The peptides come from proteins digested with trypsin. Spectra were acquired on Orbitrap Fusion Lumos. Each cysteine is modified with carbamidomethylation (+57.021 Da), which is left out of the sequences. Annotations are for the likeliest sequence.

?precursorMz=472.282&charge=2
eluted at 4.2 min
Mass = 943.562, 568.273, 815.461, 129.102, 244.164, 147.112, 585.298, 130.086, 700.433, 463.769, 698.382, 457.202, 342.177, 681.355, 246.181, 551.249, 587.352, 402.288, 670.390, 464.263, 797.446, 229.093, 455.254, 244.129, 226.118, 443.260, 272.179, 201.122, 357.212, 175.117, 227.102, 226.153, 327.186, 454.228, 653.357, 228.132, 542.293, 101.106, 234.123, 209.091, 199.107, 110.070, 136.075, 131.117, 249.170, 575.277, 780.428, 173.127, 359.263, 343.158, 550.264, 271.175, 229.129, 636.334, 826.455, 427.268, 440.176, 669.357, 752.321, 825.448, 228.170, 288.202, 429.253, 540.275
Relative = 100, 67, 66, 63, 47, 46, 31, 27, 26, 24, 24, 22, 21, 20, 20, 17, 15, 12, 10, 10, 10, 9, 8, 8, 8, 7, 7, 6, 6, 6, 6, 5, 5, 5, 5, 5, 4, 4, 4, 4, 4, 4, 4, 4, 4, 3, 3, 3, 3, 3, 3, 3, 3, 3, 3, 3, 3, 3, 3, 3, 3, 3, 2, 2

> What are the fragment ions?
101.106 is a_1, 129.102 is y_1-H2O, 130.086 is y_1-NH3, 147.112 is y_1, 226.118 is b_2-H2O, 227.102 is b_2-NH3, 228.132 is internal IN, 228.170 is y_2-H2O, 229.093 is internal NN, 244.129 is b_2, 246.181 is y_2, 342.177 is internal INN, 343.158 is internal DIN, 357.212 is b_3, 359.263 is y_3, 454.228 is b_4-NH3, 457.202 is internal DINN, 463.769 is parent-NH3²⁺, 568.273 is b_5-NH3, 585.298 is b_5, 587.352 is y_5, 670.390 is a_6, 681.355 is b_6-NH3, 698.382 is b_6, 700.433 is y_6, 780.428 is b_7-NH3, 797.446 is b_7, 815.461 is y_7, 943.562 is parent

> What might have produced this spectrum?
KDINNIVK
Certainty: firm

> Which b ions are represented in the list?
b2, b3, b5, b6 and b7.